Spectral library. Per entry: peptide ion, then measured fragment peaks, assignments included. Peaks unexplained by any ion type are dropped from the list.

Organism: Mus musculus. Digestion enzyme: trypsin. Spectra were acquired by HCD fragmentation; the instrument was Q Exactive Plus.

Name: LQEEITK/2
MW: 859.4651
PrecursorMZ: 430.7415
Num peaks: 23
84.05 3 imm E-H2O
84.08 6 imm K-NH3
86.10 100 imm L/I
101.07 3 imm Q
102.06 2 imm E
129.10 11 y_1-H2O
130.09 2 y_1-NH3
147.11 9 y_1
214.16 2 a_2
225.12 5 b_2-NH3
230.15 3 y_2-H2O
242.15 9 b_2
248.16 12 y_2
258.11 1 int QE
259.09 3 int EE
354.17 2 b_3-NH3
361.24 5 y_3
365.19 4 y_6-H2O^2
490.29 4 y_4
601.32 3 y_5-H2O
619.33 22 y_5
730.37 11 y_6-NH3
747.39 7 y_6
Certainty: high

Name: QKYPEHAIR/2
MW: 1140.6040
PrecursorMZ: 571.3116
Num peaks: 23
84.05 12 imm E-H2O
84.08 17 imm K-NH3
86.10 10 imm L/I
101.07 7 a_1
110.07 12 imm H
136.08 9 imm Y
175.12 13 y_1
239.15 60 b_2-H2O
240.13 40 b_2-NH3
257.16 8 b_2
359.24 7 y_3
361.70 15 y_6^2
402.22 7 b_3-H2O
403.20 17 b_3-NH3
420.22 21 b_3
443.23 6 y_7^2
496.30 18 y_4
562.31 47 parent-H2O^2
562.80 59 parent-NH3^2
625.34 7 y_5
722.40 100 y_6
766.35 7 b_6-NH3
885.46 57 y_7
Certainty: high

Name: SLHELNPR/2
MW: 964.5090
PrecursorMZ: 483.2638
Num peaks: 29
70.07 16 imm P
84.04 8 imm E-H2O
86.10 29 imm L/I
87.06 4 imm N
102.06 7 imm E
110.07 51 imm H
112.09 6 imm R-NH3
158.09 7 y_1-NH3
173.13 34 a_2
175.12 35 y_1
183.11 3 b_2-H2O
201.12 5 b_2
239.11 4 int HE-CO
249.10 3 int HE-H2O
251.15 3 int LH
255.15 6 y_2-NH3
267.11 9 int HE
272.17 7 y_2
320.17 10 b_3-H2O
338.18 16 b_3
383.20 100 y_6^2
386.21 6 y_3
439.74 3 y_7^2
467.23 4 b_4
494.24 3 int HELN
499.30 24 y_4
610.33 3 y_5-H2O
628.34 47 y_5
765.40 21 y_6
Certainty: high

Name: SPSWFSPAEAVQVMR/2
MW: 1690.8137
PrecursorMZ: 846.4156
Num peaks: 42
120.08 30 imm F
141.10 6 int PA-CO
157.10 18 a_2
159.09 21 imm W
169.10 6 int PA
175.12 14 y_1
185.09 31 b_2
207.11 12 int FS-CO
228.13 4 int VQ
235.11 3 int FS
246.12 6 int SW-CO
254.11 21 b_3-H2O
272.12 23 b_3
274.12 13 int SW
289.13 3 y_2-NH3
306.16 9 y_2
353.16 6 int PSW-H2O
371.17 7 int PSW
403.18 6 int SWF-H2O
405.22 5 y_3
421.19 8 int SWF
430.21 20 a_4
440.19 15 b_4-H2O
458.20 15 b_4
500.76 3 y_9^2
518.24 4 int PSWF
533.29 8 y_4
577.28 14 a_5
587.27 11 b_5-H2O
605.27 13 b_5
632.36 9 y_5
674.29 8 b_6-H2O
692.30 5 b_6
703.40 11 y_6
832.43 6 y_7
837.91 4 parent-NH3^2
903.47 6 y_8
1000.53 100 y_9
1087.56 99 y_10
1234.63 72 y_11
1420.70 14 y_12
1507.74 17 y_13
Certainty: high

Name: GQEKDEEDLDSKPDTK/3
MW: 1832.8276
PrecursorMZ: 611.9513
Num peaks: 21
129.10 100 y_1-H2O
130.09 17 y_1-NH3
147.11 37 y_1
169.06 17 b_2-NH3
186.09 33 b_2
216.13 20 int SK
230.15 21 y_2-H2O
240.13 26 int EK-H2O
248.16 98 y_2
258.14 12 int EK
315.13 8 b_3
338.18 11 y_6^2
341.18 9 int KPD
428.21 15 int DSKP
460.24 55 y_4
675.37 23 y_6
687.29 10 b_6
790.40 22 y_7
793.85 16 b_14^2
931.36 22 b_8
1159.48 15 b_10
Certainty: high